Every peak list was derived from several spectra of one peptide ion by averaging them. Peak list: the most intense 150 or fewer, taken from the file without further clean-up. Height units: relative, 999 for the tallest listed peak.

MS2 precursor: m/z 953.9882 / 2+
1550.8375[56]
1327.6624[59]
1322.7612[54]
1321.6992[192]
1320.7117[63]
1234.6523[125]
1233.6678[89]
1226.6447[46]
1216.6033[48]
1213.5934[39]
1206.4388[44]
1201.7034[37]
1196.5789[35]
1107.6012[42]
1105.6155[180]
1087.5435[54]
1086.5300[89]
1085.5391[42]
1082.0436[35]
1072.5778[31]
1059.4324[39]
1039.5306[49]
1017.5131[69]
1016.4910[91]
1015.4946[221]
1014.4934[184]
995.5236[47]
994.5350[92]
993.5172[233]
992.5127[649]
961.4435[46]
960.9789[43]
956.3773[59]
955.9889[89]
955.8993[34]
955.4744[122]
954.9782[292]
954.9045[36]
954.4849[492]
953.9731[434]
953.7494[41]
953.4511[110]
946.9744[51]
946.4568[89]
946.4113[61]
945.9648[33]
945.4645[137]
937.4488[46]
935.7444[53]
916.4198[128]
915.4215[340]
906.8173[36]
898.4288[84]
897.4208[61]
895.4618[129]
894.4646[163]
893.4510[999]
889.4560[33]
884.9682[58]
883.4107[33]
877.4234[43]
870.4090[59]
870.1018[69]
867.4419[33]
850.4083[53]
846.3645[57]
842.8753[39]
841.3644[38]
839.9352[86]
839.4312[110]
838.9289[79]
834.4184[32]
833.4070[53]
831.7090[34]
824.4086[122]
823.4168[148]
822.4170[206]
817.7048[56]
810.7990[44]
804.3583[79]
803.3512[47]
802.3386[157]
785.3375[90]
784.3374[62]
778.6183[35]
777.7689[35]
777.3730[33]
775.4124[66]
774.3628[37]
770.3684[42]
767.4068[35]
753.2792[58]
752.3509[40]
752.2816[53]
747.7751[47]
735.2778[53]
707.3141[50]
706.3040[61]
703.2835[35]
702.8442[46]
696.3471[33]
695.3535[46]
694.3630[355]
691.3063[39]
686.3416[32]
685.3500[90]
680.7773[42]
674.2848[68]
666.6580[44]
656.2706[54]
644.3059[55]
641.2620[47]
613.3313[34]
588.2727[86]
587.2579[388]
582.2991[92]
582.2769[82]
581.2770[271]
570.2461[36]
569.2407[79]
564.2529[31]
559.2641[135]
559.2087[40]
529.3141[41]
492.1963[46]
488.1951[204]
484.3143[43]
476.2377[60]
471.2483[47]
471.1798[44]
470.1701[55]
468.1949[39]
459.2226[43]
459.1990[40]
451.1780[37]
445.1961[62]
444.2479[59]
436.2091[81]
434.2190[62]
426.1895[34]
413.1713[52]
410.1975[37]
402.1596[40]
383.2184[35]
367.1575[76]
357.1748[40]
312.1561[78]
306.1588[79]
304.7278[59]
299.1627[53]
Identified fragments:
m/z 306.1588: y2 +MR
m/z 434.2190: y3 +Q
m/z 581.2770: y4 +F
m/z 694.3630: y5 +L
m/z 822.4170: y6 +Q
m/z 893.4510: y7 +A
m/z 992.5127: y8 +V
m/z 1105.6155: y9 +L
m/z 1233.6678: y10 +Q
m/z 1320.7117: y11 +S
m/z 838.9289: y14(2+) +QQ[+0.9840]V
m/z 488.1951: b4
m/z 587.2579: b5 +V
m/z 674.2848: b6 +S
m/z 802.3386: b7 +Q
m/z 915.4215: b8 +L
m/z 1014.4934: b9 +V
m/z 1085.5391: b10 +A
m/z 1213.5934: b11 +Q
m/z 564.2529: y4-NH3
m/z 1216.6033: y10-NH3
m/z 470.1701: b4-H2O
m/z 471.1798: b4-NH3
m/z 569.2407: b5-H2O
m/z 656.2706: b6-H2O
m/z 784.3374: b7-H2O
m/z 785.3375: b7-NH3
m/z 897.4208: b8-H2O
m/z 898.4288: b8-NH3
m/z 1196.5789: b11-NH3
m/z 559.2641: a5
m/z 945.4645: prec-NH3(2+)
m/z 953.9731: prec(2+)
m/z 299.1627: internal VAQ
m/z 357.1748: internal QQ[+0.9840]V
m/z 570.2461: b5-H2O M+1
m/z 582.2769: y4 M+1
m/z 803.3512: b7 M+1
m/z 823.4168: y6 M+1
m/z 824.4086: y6 M+2
m/z 839.4312: y14(2+) M+1
m/z 839.9352: y14(2+) M+2
m/z 894.4646: y7 M+1
m/z 895.4618: y7 M+2
m/z 916.4198: b8 M+1
m/z 945.9648: prec-NH3(2+) M+1
m/z 954.4849: prec(2+) M+1
m/z 954.9782: prec(2+) M+2
m/z 955.4744: prec(2+) M+3
m/z 993.5172: y8 M+1
m/z 994.5350: y8 M+2
m/z 995.5236: y8 M+3
m/z 1015.4946: b9 M+1
m/z 1016.4910: b9 M+2
m/z 1234.6523: y10 M+1
Interpretation: TEQQ[+0.9840]VSQLVAQLFQMR
Assignment confidence: 0.55
Competing matches: TEQ[+0.9840]QVSQLVAQLFQMR, 0.45
Positional isomers that this scan does not fully resolve.

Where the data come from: Organism(s): Zea mays. These are CID spectra.